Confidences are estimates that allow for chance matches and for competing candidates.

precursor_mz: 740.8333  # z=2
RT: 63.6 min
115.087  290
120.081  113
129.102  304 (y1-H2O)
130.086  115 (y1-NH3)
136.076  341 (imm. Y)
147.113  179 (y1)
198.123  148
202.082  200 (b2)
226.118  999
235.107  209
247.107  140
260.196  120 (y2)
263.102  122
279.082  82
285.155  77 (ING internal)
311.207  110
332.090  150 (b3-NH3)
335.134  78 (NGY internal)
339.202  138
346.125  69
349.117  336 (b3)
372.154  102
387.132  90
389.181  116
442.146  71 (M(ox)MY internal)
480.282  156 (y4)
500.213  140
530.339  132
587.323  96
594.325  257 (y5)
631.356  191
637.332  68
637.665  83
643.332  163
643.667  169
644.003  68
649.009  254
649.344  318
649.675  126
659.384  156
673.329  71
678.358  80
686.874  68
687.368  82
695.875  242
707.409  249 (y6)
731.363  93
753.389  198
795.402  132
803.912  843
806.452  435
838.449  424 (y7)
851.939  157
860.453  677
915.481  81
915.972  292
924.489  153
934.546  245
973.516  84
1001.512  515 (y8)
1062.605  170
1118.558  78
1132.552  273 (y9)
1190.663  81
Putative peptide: SNM(ox)MYMINGYIK [confident]
Formula: C64H101N15O19S3 | Calculated monoisotopic mass: 1479.6560 Da | Bonds covered: 9 of 11 | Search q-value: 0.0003 | Protein: Peptidase, M16 family (PBR_1208, D8DZ96) | Protein positions: 298-309 | Species: Segatella baroniae | Observed mass: 1479.652 Da | Order taken from the database: S1-N2, G9-Y10

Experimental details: The biological material was derived from Segatella baroniae B14. The sample: strain: B14; material: cells; medium: M2-B. Protein cleavage by trypsin. Acquisition: HCD on Q Exactive HF.